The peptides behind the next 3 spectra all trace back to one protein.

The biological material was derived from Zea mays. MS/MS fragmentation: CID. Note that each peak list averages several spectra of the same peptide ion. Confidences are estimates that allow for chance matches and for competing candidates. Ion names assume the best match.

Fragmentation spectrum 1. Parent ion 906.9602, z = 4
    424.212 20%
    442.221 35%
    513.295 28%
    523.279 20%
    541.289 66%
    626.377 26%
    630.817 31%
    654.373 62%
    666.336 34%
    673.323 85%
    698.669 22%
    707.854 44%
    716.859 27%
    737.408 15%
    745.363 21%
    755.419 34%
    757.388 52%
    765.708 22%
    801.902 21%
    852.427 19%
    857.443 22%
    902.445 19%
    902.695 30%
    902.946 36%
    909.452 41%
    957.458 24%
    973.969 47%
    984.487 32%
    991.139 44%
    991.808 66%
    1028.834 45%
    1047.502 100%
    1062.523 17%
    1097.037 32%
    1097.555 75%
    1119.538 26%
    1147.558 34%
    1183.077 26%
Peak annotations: 673.32 y7 | 857.44 y9 +AL | 745.36 y14++ | 801.90 y15++ +L | 852.43 y16++ +T | 909.45 y17++ +N | 973.97 y18++ +E | 1047.50 y19++ +F | 698.67 y19+++ | 1097.04 y20++ +V | 1147.56 y21++ +T | 1183.08 y22++ +A | 957.46 y27+++ | 991.14 y28+++ +T | 1028.83 y29+++ +I | 442.22 b5 | 541.29 b6 +V | 654.37 b7 +I | 755.42 b8 +T | 984.49 b11 +GGD | 424.21 b5-H2O | 523.28 b6-H2O | 737.41 b8-H2O | 513.30 a6 | 626.38 a7 | 902.45 prec-H2O++++ | 902.70 prec-NH3++++ | 902.95 prec-NH3++++ isotope | 1097.56 y20++ isotope
Best hit: LGVGDVITGGDLYATVFENTLMQHHVALPPGSMGK [99%]

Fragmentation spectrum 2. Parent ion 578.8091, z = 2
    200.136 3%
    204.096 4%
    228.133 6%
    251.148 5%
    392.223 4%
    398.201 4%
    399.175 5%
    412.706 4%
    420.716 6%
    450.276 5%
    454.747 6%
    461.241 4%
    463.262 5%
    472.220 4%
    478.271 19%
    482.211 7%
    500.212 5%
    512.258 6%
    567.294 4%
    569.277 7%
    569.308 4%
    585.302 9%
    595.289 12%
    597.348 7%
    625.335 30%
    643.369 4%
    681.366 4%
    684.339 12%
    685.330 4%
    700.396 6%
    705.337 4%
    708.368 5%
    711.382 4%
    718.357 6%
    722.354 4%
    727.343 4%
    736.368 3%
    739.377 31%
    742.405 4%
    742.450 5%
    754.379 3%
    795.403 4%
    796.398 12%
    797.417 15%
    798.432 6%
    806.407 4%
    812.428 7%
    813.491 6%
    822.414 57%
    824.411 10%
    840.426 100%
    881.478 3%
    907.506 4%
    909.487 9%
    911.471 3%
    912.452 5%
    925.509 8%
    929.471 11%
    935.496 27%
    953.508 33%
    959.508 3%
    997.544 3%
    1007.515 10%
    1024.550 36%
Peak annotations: 204.10 y2 +AN | 929.47 y8 | 228.13 b2 +NI | 478.27 b4 +IH | 625.34 b5 +F | 739.38 b6 +N | 840.43 b7 +T | 420.72 b7++ | 953.51 b8 +L | 1024.55 b9 +A | 912.45 y8-NH3 | 461.24 b4-NH3 | 722.35 b6-NH3 | 822.41 b7-H2O | 935.50 b8-H2O | 1007.52 b9-NH3 | 200.14 a2 | 450.28 a4 | 597.35 a5 | 711.38 a6 | 812.43 a7 | 925.51 a8 | 251.15 int IH | 399.18 int HFN | 500.21 int HFNT | 512.26 int IHFN
Best hit: NIIHFNTLAN [99%]

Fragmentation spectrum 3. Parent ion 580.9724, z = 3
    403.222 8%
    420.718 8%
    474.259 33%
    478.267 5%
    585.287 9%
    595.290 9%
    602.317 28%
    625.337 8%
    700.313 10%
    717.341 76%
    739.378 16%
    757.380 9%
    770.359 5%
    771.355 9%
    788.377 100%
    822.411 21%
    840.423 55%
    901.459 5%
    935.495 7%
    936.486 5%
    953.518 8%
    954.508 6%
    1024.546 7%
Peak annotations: 403.22 y3 +VER | 474.26 y4 +A | 602.32 y5 +Q | 717.34 y6 +N(+0.98) | 788.38 y7 +A | 901.46 y8 +L | 757.38 y13++ | 478.27 b4 | 625.34 b5 +F | 739.38 b6 +N | 840.42 b7 +T | 420.72 b7++ | 1024.55 b9 +LA | 585.29 y5-NH3 | 700.31 y6-NH3 | 771.36 y7-NH3 | 822.41 b7-H2O | 935.50 b8-H2O | 936.49 b8-NH3
Best hit: NIIHFNTLAN(+0.98)QAVER [95%]

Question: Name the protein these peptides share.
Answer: V-type proton ATPase catalytic subunit A (P49087).

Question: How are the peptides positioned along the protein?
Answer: LGVGDVITGGDLYATVFENTLMQHHVALPPGSMGK (81-115), NIIHFNTLAN (484-493), NIIHFNTLANQAVER (484-498).

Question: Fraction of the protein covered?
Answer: 50 of 561 residues, which is 9%.